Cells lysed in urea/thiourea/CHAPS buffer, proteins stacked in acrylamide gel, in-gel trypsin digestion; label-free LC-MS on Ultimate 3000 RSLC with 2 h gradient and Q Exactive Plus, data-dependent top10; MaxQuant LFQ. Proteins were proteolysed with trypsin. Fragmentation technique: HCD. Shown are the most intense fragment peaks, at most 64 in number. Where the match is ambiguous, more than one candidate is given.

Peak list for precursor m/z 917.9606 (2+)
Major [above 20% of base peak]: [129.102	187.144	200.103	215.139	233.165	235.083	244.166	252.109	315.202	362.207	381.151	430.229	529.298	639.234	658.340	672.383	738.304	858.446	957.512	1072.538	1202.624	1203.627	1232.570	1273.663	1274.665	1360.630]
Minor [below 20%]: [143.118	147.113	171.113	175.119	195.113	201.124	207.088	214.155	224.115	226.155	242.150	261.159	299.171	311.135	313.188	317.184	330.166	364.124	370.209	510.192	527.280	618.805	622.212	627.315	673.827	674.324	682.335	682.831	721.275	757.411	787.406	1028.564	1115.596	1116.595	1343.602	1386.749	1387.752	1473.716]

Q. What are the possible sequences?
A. TLFIQC(+57.02)DVADQQQLR, 99%

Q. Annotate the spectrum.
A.
mz,ion
215.14,b2+
858.45,y7+
362.21,b3+
1232.57,y10+
187.14,a2+
672.38,y5+
1360.63,y11+
1072.54,y9+
957.51,y8+
787.41,y6+
1343.60,y11-NH3+
175.12,y1+
1473.72,y12+
370.21,int QQL

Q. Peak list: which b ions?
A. b2 and b3.

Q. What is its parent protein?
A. 15-hydroxyprostaglandin dehydrogenase [NAD(+)] (HPGD, P15428), residues 58 to 72.